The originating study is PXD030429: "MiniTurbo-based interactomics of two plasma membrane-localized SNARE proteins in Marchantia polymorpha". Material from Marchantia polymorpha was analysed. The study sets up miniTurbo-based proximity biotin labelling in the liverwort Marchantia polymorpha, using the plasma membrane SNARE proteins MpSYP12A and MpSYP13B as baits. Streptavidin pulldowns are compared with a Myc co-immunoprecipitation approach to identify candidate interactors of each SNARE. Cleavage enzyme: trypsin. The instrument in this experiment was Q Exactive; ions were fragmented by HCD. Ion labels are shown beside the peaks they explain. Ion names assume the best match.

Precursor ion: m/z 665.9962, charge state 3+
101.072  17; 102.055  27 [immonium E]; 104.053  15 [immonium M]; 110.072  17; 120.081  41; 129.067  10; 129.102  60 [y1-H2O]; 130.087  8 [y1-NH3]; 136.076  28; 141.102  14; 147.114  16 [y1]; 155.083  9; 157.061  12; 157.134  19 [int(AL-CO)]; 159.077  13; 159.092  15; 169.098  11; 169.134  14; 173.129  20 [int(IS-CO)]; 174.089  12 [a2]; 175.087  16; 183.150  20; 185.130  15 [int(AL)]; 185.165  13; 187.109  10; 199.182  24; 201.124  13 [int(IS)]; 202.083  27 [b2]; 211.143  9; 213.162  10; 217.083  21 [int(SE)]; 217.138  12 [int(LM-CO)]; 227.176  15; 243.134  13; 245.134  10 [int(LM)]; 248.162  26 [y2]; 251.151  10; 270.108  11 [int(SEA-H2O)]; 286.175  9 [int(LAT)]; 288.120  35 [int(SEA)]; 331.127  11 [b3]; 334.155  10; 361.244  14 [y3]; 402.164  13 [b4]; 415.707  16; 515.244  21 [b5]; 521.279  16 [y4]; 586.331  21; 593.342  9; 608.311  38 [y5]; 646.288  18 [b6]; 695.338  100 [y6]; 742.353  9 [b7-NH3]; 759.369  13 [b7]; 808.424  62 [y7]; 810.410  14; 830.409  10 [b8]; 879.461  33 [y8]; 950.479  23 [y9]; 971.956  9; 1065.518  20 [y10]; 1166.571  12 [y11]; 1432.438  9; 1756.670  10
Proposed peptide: NSEALMLATDAAISSC(cam)LTK
Confidence: very strong
Other possibilities: none
Modifications: carbamidomethylation on C16
Molecular formula: C82H142N22O31S2
Backbone bonds with an ion: 17 of 18
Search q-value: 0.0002